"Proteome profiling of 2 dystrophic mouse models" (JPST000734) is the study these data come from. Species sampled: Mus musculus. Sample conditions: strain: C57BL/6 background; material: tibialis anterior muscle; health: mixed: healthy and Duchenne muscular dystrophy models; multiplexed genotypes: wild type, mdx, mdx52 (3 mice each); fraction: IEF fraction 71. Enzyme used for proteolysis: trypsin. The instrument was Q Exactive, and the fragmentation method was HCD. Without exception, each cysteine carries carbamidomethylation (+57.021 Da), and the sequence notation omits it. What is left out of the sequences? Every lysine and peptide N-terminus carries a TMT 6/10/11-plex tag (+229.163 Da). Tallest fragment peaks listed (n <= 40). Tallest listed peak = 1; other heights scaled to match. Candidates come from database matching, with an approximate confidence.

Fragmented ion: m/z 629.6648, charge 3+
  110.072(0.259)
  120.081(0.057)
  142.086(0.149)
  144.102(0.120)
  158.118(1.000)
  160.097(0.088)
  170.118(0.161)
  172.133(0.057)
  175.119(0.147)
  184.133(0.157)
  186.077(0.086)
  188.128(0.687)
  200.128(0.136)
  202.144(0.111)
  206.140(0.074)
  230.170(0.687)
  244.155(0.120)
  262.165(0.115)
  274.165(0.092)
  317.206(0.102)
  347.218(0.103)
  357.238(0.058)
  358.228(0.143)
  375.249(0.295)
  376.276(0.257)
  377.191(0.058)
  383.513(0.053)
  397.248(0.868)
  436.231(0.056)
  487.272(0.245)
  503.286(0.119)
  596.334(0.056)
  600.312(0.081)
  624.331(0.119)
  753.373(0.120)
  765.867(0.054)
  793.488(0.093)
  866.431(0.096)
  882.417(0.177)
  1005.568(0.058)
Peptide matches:
* QEHEEPDGGFRK (very high)
Modified residues: only the fixed ones | Theoretical neutral mass: 1885.9688 Da | Explained intensity: 44% | Cleavages seen: 7 of 11 | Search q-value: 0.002 | Measured neutral mass: 1885.973 Da | Stretches of unproven order: P6-D7, G8-R11
Fragment ions:
  110.072(0.259) <imm. H>
  120.081(0.057) <imm. F>
  142.086(0.149) <n/a>
  144.102(0.120) <n/a>
  158.118(1.000) <n/a>
  160.097(0.088) <n/a>
  170.118(0.161) <n/a>
  172.133(0.057) <n/a>
  175.119(0.147) <n/a>
  184.133(0.157) <n/a>
  186.077(0.086) <n/a>
  188.128(0.687) <n/a>
  200.128(0.136) <n/a>
  202.144(0.111) <n/a>
  206.140(0.074) <n/a>
  230.170(0.687) <tag ion>
  244.155(0.120) <n/a>
  262.165(0.115) <n/a>
  274.165(0.092) <n/a>
  317.206(0.102) <n/a>
  347.218(0.103) <n/a>
  357.238(0.058) <n/a>
  358.228(0.143) <b1>
  375.249(0.295) <n/a>
  376.276(0.257) <y1>
  377.191(0.058) <b4^2>
  383.513(0.053) <n/a>
  397.248(0.868) <y5^2>
  436.231(0.056) <n/a>
  487.272(0.245) <b2>
  503.286(0.119) <y7^2>
  596.334(0.056) <a3>
  600.312(0.081) <n/a>
  624.331(0.119) <b3>
  753.373(0.120) <b4>
  765.867(0.054) <n/a>
  793.488(0.093) <y5>
  866.431(0.096) <n/a>
  882.417(0.177) <b5>
  1005.568(0.058) <y7>